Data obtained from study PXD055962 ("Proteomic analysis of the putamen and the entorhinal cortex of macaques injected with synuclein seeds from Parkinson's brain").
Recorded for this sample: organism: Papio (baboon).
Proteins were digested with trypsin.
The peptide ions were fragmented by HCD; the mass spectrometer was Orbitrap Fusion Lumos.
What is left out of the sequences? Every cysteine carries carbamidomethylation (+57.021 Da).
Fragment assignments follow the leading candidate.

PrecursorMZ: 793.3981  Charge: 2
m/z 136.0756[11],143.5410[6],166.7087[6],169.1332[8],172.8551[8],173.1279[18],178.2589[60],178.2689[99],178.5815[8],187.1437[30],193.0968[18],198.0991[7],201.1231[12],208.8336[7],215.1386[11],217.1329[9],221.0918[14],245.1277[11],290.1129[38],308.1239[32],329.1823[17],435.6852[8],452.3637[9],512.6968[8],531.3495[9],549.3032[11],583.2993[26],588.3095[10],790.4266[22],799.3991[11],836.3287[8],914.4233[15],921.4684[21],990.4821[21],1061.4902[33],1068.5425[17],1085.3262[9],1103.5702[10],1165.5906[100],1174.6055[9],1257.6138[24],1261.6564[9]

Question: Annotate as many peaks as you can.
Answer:
* 531.3495 = y5
* 790.4266 = y8
* 921.4684 = y9
* 1068.5425 = y10
* 1165.5906 = y11
* 583.2993 = y11^2
* 221.0918 = b2
* 308.1239 = b3
* 1261.6564 = y12-17
* 290.1129 = b3-18
* 193.0968 = a2
* 136.0756 = Imm-Y

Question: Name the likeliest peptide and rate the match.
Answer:
#1 GYSIPFMGSDVSVVK: confident, 99%
Probable co-eluting peptide: LAVEALSSLDGDLAGR, charge 2, m/z 793.92; its peaks: y6 588.3095, y10 990.4821, y11 1103.5702, y12 1174.6055